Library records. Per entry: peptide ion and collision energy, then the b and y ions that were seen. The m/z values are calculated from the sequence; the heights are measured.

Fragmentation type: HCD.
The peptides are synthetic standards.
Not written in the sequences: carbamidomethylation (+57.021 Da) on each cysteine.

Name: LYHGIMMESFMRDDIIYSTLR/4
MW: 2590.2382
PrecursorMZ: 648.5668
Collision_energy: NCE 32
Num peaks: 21
175.119 169 y_1
277.155 63 b_2
288.203 30 y_2
320.177 45 y_5^2
389.251 91 y_3
414.214 171 b_3
471.235 97 b_4
476.283 518 y_4
584.319 137 b_5
626.338 64 y_10^2
639.346 999 y_5
691.858 72 y_11^2
715.360 129 b_6
752.430 148 y_6
765.393 126 y_12^2
808.909 223 y_13^2
863.873 652 b_14^2
873.430 107 y_14^2
920.415 304 b_15^2
938.950 45 y_15^2
976.957 63 b_16^2

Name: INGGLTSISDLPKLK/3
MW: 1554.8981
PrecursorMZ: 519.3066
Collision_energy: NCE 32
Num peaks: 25
147.113 252 y_1
228.134 304 b_2
260.197 142 y_2
285.156 46 b_3
299.718 26 y_5^2
342.177 115 b_4
388.292 69 y_3
400.747 115 y_7^2
457.289 56 y_8^2
485.345 675 y_4
500.806 61 y_9^2
551.329 245 y_10^2
598.429 331 y_5
607.871 63 y_11^2
643.341 23 b_7
648.862 45 b_13^2
664.893 333 y_13^2
713.456 266 y_6
721.914 332 y_14^2
756.425 20 b_8
800.488 999 y_7
913.572 265 y_8
1000.604 423 y_9
1101.651 276 y_10
1214.735 25 y_11

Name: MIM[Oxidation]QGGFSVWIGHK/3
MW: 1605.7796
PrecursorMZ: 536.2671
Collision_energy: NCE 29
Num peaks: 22
147.113 318 y_1
245.132 225 b_2
284.172 181 y_2
320.682 243 y_5^2
341.193 568 y_3
392.167 65 b_3
413.732 76 y_7^2
454.277 444 y_4
520.226 54 b_4
544.288 73 y_10^2
577.247 57 b_5
608.317 138 y_11^2
634.269 184 b_6
640.357 999 y_5
681.835 582 y_12^2
738.377 76 y_13^2
739.425 193 y_6
781.337 52 b_7
826.457 328 y_7
868.369 63 b_8
973.525 318 y_8
1087.568 270 y_10

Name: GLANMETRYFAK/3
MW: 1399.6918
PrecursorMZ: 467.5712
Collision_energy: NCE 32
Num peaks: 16
147.113 555 y_1
171.113 509 b_2
183.113 15 y_3^2
218.150 292 y_2
242.150 60 b_3
365.218 90 y_3
393.219 138 y_6^2
457.740 83 y_7^2
523.260 369 y_8^2
580.282 478 y_9^2
615.800 999 y_10^2
684.383 68 y_5
785.430 409 y_6
914.473 484 y_7
1045.514 342 y_8
1159.556 26 y_9

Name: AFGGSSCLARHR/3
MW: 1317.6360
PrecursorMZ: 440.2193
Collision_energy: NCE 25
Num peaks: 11
175.119 18 y_1
219.113 54 b_2
276.134 6 b_3
312.178 3 y_2
333.156 1 b_4
406.719 1 y_6^2
450.235 8 y_7^2
493.751 17 y_8^2
522.262 71 y_9^2
550.773 999 y_10^2
624.307 61 y_11^2

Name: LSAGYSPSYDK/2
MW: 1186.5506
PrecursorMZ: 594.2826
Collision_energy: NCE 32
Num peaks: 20
147.113 49 y_1
201.123 410 b_2
262.140 116 y_2
272.160 12 b_3
305.148 23 y_5^2
329.182 40 b_4
348.664 9 y_6^2
425.203 145 y_3
430.195 15 y_7^2
492.245 12 b_5
494.225 25 y_9^2
512.235 85 y_4
537.741 5 y_10^2
579.277 5 b_6
609.288 999 y_5
696.320 694 y_6
859.383 234 y_7
916.405 710 y_8
987.442 799 y_9
1074.474 573 y_10

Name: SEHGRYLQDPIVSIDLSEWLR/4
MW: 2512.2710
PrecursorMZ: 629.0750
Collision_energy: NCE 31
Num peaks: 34
175.119 144 y_1
217.082 45 b_2
288.203 81 y_2
345.682 15 y_5^2
354.141 39 b_3
395.188 20 b_10^3
402.224 20 y_6^2
422.209 6 b_7^2
474.282 355 y_3
486.238 42 b_8^2
494.916 35 b_13^3
543.752 677 b_9^2
567.263 20 b_5
592.278 940 b_10^2
603.325 361 y_4
637.658 5 b_17^3
648.820 943 b_11^2
690.357 999 y_5
698.354 447 b_12^2
730.327 16 b_6
741.870 240 b_13^2
798.412 15 b_14^2
803.441 317 y_6
843.411 47 b_7
855.926 209 b_15^2
918.468 554 y_7
971.469 81 b_8
1031.552 50 y_8
1086.496 269 b_9
1118.584 88 y_9
1183.549 6 b_10
1217.652 20 y_10
1296.633 43 b_11
1395.702 13 b_12

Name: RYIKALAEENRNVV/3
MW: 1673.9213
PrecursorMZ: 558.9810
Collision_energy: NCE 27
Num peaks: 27
118.086 199 y_1
217.155 79 y_2
281.179 32 b_4^2
316.698 231 b_5^2
320.172 26 b_2
373.240 572 b_6^2
408.758 264 b_7^2
430.217 29 y_7^2
433.256 264 b_3
473.279 322 b_8^2
522.278 70 y_9^2
537.801 187 b_9^2
561.351 432 b_4
594.822 23 b_10^2
601.342 370 y_5
632.388 398 b_5
672.873 81 b_11^2
729.894 617 b_12^2
730.384 999 y_6
745.472 114 b_6
759.917 30 y_13^2
779.428 478 b_13^2
816.509 65 b_7
859.427 749 y_7
930.464 666 y_8
1043.548 123 y_9
1114.585 32 y_10

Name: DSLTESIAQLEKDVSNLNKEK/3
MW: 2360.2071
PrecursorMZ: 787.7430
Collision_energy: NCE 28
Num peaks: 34
147.113 18 y_1
203.066 190 b_2
276.155 19 y_2
316.150 134 b_3
404.250 15 y_3
416.730 22 y_7^2
417.198 197 b_4
466.264 36 y_8^2
518.293 24 y_4
546.241 35 b_5
587.825 28 y_10^2
631.377 19 y_5
633.273 37 b_6
652.346 37 y_11^2
708.888 57 y_12^2
715.854 26 b_13^2
745.420 31 y_6
765.388 8 b_14^2
772.918 90 y_13^2
808.436 364 y_14^2
817.394 12 b_8
832.452 96 y_7
864.978 175 y_15^2
908.494 566 y_16^2
931.521 26 y_8
973.015 621 y_17^2
1023.539 999 y_18^2
1046.548 33 y_9
1058.536 8 b_10
1080.081 128 y_19^2
1108.058 10 b_20^2
1174.643 17 y_10
1303.685 18 y_11
1430.701 12 b_13

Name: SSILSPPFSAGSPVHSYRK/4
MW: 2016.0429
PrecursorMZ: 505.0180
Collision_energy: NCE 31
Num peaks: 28
147.113 329 y_1
175.071 137 b_2
277.158 32 y_4^2
288.155 93 b_3
345.688 146 y_5^2
401.239 40 b_4
443.748 266 y_7^2
478.249 179 y_13^3
487.264 297 y_8^2
488.271 167 b_5
510.600 856 y_14^3
515.775 566 y_9^2
551.294 388 y_10^2
553.309 185 y_4
577.306 77 y_16^3
585.324 147 b_6
594.810 999 y_11^2
624.320 32 b_18^3
668.344 334 y_12^2
682.377 117 b_7
690.368 251 y_5
716.870 582 y_13^2
765.397 248 y_14^2
808.913 68 y_15^2
829.445 49 b_8
886.489 196 y_7
1030.543 54 y_9
1188.612 54 y_11

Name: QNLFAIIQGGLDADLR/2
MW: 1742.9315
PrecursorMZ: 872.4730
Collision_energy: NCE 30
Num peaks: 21
175.119 63 y_1
243.109 338 b_2
288.203 432 y_2
356.193 351 b_3
403.230 33 y_3
474.267 138 y_4
503.261 87 b_4
529.285 36 y_10^2
574.298 160 b_5
589.294 55 y_5
687.382 122 b_6
702.378 35 y_6
759.400 131 y_7
800.466 43 b_7
816.421 599 y_8
944.480 575 y_9
1057.564 999 y_10
1170.648 459 y_11
1241.685 467 y_12
1388.753 328 y_13
1501.837 87 y_14

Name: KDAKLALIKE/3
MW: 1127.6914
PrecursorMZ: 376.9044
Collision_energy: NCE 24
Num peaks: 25
148.060 943 y_1
222.134 77 b_4^2
244.129 116 b_2
251.665 132 y_4^2
276.155 999 y_2
278.676 278 b_5^2
287.184 121 y_5^2
314.195 219 b_6^2
315.166 236 b_3
343.726 183 y_6^2
370.737 191 b_7^2
389.239 760 y_3
407.773 99 y_7^2
427.279 82 b_8^2
443.261 422 b_4
491.326 110 b_9^2
500.806 984 y_9^2
502.324 623 y_4
556.345 114 b_5
573.361 669 y_5
627.382 50 b_6
686.445 138 y_6
740.466 93 b_7
814.540 11 y_7
853.551 119 b_8

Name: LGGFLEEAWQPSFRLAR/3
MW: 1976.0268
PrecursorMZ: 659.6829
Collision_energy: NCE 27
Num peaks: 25
171.113 105 b_2
175.119 29 y_1
228.134 141 b_3
359.240 2 y_3
375.203 191 b_4
423.751 128 y_7^2
487.780 82 y_8^2
488.287 86 b_5
580.820 215 y_9^2
616.338 305 y_10^2
617.329 81 b_6
680.860 535 y_11^2
745.381 999 y_12^2
746.372 306 b_7
801.923 730 y_13^2
817.409 13 b_8
846.494 13 y_7
875.457 106 y_14^2
903.968 276 y_15^2
932.479 504 y_16^2
974.553 6 y_8
1003.488 6 b_9
1131.547 4 b_10
1160.632 2 y_9
1315.632 2 b_12